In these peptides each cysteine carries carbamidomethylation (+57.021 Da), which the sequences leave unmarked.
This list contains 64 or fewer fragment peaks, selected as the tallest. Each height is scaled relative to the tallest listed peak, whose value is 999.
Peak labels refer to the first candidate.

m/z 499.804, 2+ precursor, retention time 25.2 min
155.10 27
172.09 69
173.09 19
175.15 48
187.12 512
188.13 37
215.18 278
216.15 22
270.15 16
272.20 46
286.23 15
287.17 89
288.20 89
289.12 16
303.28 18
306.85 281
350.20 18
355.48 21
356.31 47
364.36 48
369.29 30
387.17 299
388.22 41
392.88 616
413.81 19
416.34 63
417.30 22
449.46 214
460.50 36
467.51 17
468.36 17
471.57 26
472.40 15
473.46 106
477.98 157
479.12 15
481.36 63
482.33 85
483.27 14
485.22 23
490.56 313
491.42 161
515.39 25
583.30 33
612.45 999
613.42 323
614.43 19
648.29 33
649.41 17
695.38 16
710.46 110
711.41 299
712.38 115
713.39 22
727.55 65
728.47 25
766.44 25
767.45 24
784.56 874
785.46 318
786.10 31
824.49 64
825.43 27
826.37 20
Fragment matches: 175.15 -> y1 +R, 288.20 -> y2 +I, 416.34 -> y3 +K, 515.39 -> y4 +V, 612.45 -> y5 +P, 306.85 -> y5^2, 727.55 -> y6 +D, 364.36 -> y6^2, 784.56 -> y7 +G, 392.88 -> y7^2, 449.46 -> y8^2 +L, 215.18 -> b2 +TL, 272.20 -> b3 +G, 387.17 -> b4 +D, 583.30 -> b6 +PV, 711.41 -> b7 +K, 824.49 -> b8 +I, 710.46 -> y6-NH3, 766.44 -> y7-H2O, 369.29 -> b4-H2O, 187.12 -> a2, 490.56 -> prec-H2O^2, 388.22 -> b4+i, 417.30 -> y3+i, 613.42 -> y5+i, 712.38 -> b7+i, 728.47 -> y6+i, 785.46 -> y7+i, 825.43 -> b8+i
Candidate: TLGDPVKIR
ID confidence: very strong, 99%
Formula: C44H79N13O13 | Monoisotopic mass: 997.5920 Da | Matched intensity: 82% | Neutral mass: 997.593 Da | Residues whose order the peaks leave open: none

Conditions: Fragmentation: CID; instrument: Orbitrap Fusion ETD. Expect fragment mass errors of up to 0.5 m/z. These are synthetic peptides, not a digest.